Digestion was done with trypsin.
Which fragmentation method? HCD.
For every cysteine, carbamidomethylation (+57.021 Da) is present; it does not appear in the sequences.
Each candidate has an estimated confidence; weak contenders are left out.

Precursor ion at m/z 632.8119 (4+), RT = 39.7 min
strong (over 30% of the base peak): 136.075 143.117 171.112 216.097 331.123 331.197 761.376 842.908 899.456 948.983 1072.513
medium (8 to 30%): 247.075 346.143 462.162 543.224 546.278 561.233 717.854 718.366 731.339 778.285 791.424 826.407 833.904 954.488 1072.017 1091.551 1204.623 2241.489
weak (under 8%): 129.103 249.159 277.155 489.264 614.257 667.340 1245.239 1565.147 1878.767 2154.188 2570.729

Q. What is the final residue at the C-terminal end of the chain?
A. Lysine, symbol K.

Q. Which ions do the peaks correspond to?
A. 331.197 is y3 +PSK; 489.264 is y5 +GT; 791.424 is y8 +SSK; 954.488 is y9 +Y; 1091.551 is y10 +H; 546.278 is y10++; 1204.623 is y11 +I; 667.340 is y12++ +E; 717.854 is y13++ +T; 761.376 is y14++ +S; 842.908 is y15++ +Y; 899.456 is y16++ +I; 948.983 is y17++ +V; 1072.017 is y19++ +DM; 171.112 is b2 +AV; 731.339 is b7; 129.103 is y1-H2O; 833.904 is y15-H2O++; 614.257 is b6-H2O; 826.407 is b8-H2O; 143.117 is a2; 216.097 is int. SQ; 247.075 is int. DM; 249.159 is int. IY-CO; 277.155 is int. IY; 331.123 is int. SQD; 346.143 is int. DMV; 462.162 is int. SQDM; 136.075 is Y immonium; 1072.513 is y19++ 13C

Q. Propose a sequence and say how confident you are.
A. AVSQDMVIYSTEIHYSSKGTPSK
Match probability: 99%

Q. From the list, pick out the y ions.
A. y3, y5, y8, y9, y10, y11, y12, y13, y14, y15, y16, y17 and y19.

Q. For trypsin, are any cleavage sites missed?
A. 1, located after K18.